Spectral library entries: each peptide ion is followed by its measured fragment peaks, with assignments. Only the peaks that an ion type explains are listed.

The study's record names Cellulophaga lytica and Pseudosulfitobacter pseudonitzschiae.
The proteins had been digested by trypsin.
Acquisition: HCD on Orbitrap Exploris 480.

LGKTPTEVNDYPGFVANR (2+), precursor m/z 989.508
171.113[4] <b2>;
175.119[5] <y1>;
186.124[19] <internal-GK>;
199.108[4] <internal-TP>;
230.149[3] <internal-KT>;
269.161[1] <internal-GKT-H2O>;
281.198[1] <b3-H2O>;
287.174[3] <internal-GKT>;
289.161[4] <y2>;
299.208[30] <b3>;
310.140[2] <internal-PTE-H2O>;
328.150[5] <internal-PTE>;
360.199[13] <y3>;
372.259[3] <a4>;
382.245[12] <b4-H2O>;
400.256[100] <b4>;
427.218[5] <internal-PTEV>;
429.197[3] <internal-TPTE>;
459.268[9] <y4>;
497.307[2] <b5>;
541.258[2] <internal-PTEVN>;
580.347[2] <b6-H2O>;
598.358[3] <b6>;
606.338[3] <y5>;
663.356[6] <y6>;
709.391[5] <b7-H2O>;
727.397[6] <b7>;
743.381[3] <y7-NH3>;
760.411[62] <y7>;
780.872[2] <y14-H2O 2+>;
781.366[3] <y14-NH3 2+>;
789.883[26] <y14 2+>;
798.470[2] <a8>;
808.457[5] <b8-H2O>;
826.470[8] <b8>;
831.400[7] <y15-H2O 2+>;
840.406[12] <y15 2+>;
895.446[2] <y16-H2O 2+>;
895.945[2] <y16-NH3 2+>;
904.459[10] <y16 2+>;
923.475[57] <y8>;
932.964[7] <y17 2+>;
933.464[10] <y17 2+ isotope>;
940.512[3] <b9>;
980.503[17] <parent-H2O 2+>;
981.000[28] <parent-NH3 2+>;
1037.533[2] <b10-H2O>;
1038.503[15] <y9>;
1055.536[13] <b10>;
1135.524[2] <y10-NH3>;
1152.544[41] <y10>;
1200.603[2] <b11-H2O>;
1218.599[9] <b11>;
1251.614[25] <y11>;
1380.661[10] <y12>;
1481.709[7] <y13>;
1560.744[2] <y14-H2O>;
1561.737[5] <y14-NH3>;
1578.758[80] <y14>;
1662.785[4] <y15-NH3>;
1679.816[12] <y15>
Chance of being right: 0.99

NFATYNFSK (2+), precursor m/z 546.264
120.081[50] <F immonium>;
129.102[16] <y1-H2O>;
130.086[7] <y1-NH3>;
136.076[10] <Y immonium>;
147.113[11] <y1>;
173.091[3] <internal-AT>;
191.118[4] <internal-FA-CO>;
216.135[2] <y2-H2O>;
219.112[4] <internal-FA>;
234.123[100] <a2>;
237.122[2] <internal-TY-CO>;
245.092[8] <b2-NH3>;
262.119[29] <b2>;
265.118[3] <internal-TY>;
278.114[7] <internal-YN>;
315.143[3] <b3-H2O>;
316.129[6] <b3-NH3>;
333.155[13] <b3>;
379.161[6] <internal-TYN>;
381.214[17] <y3>;
416.192[2] <b4-H2O>;
417.175[2] <b4-NH3>;
425.180[3] <internal-YNF>;
434.203[2] <b4>;
450.195[5] <internal-ATYN>;
478.229[6] <y4-NH3>;
480.235[4] <y8-H2O 2+>;
495.257[22] <y4>;
526.228[3] <internal-TYNF>;
579.253[2] <b5-H2O>;
580.243[2] <b5-NH3>;
597.267[7] <b5>;
658.320[28] <y5>;
741.359[4] <y6-H2O>;
742.343[3] <y6-NH3>;
759.368[54] <y6>;
812.394[11] <y7-H2O>;
813.383[6] <y7-NH3>;
830.405[90] <y7>;
977.477[4] <y8>
Chance of being right: 0.99

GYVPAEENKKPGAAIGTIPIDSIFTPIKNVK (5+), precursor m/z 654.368
120.081[8] <F immonium>;
129.103[6] <y1-H2O>;
136.076[13] <Y immonium>;
141.103[3] <internal-PA-CO>;
147.113[4] <y1>;
169.098[6] <internal-PA>;
183.149[17] <internal-IP-CO>;
193.097[48] <a2>;
211.144[7] <internal-IP>;
221.092[46] <b2>;
246.183[3] <y2>;
298.140[9] <internal-PAE>;
320.161[14] <b3>;
326.171[16] <internal-PID>;
349.731[10] <y6 2+>;
360.223[5] <y3>;
400.257[6] <y7 2+>;
413.204[10] <internal-PIDS>;
427.181[3] <internal-PAEE>;
473.791[4] <y8 2+>;
488.323[5] <y4>;
491.289[45] <y13 3+>;
526.287[6] <internal-PIDSI>;
552.350[3] <internal-PIKNV>;
573.847[7] <y10 2+>;
631.362[24] <y11 2+>;
673.357[5] <internal-PIDSIF>;
687.903[10] <y12 2+>;
698.457[32] <y6>;
727.426[5] <y13-H2O 2+>;
736.430[100] <y13 2+>;
791.912[3] <b16 2+>;
799.504[17] <y7>;
833.433[16] <b17-H2O 2+>;
842.437[9] <b17 2+>;
872.009[6] <y16 2+>;
872.506[6] <y16 2+ isotope>;
889.975[3] <b18-H2O 2+>;
898.983[3] <b18 2+>;
946.573[27] <y8>;
995.046[3] <b20-H2O 2+>;
1059.657[4] <y9>;
1076.613[3] <y21 2+>;
1261.719[11] <y11>;
1471.865[2] <y13>
Chance of being right: 0.99

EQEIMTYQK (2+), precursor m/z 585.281
101.071[6] <Q immonium>;
102.055[26] <a1>;
104.053[7] <M immonium>;
129.102[23] <y1-H2O>;
130.086[11] <y1-NH3>;
136.076[15] <Y immonium>;
147.113[23] <y1>;
215.139[14] <internal-EI-CO>;
233.096[3] <internal-MT>;
237.124[3] <internal-TY-CO>;
240.098[72] <b2-H2O>;
241.080[11] <b2-NH3>;
243.134[3] <internal-EI>;
257.161[9] <y2-H2O>;
258.108[15] <b2>;
258.145[14] <y2-NH3>;
265.118[4] <internal-TY>;
275.172[21] <y2>;
292.129[10] <internal-YQ>;
369.141[60] <b3-H2O>;
387.151[9] <b3>;
393.177[4] <internal-TYQ>;
438.236[28] <y3>;
475.223[3] <internal-EIMT>;
482.227[11] <b4-H2O>;
502.233[3] <internal-QEIM>;
511.750[7] <y8-H2O 2+>;
522.255[5] <y4-NH3>;
524.215[5] <internal-MTYQ>;
539.283[55] <y4>;
652.309[8] <y5-H2O>;
653.302[7] <y5-NH3>;
670.323[100] <y5>;
766.375[3] <y6-NH3>;
783.408[45] <y6>;
894.443[11] <y7-H2O>;
912.451[52] <y7>;
1023.481[8] <y8-NH3>
Chance of being right: 0.99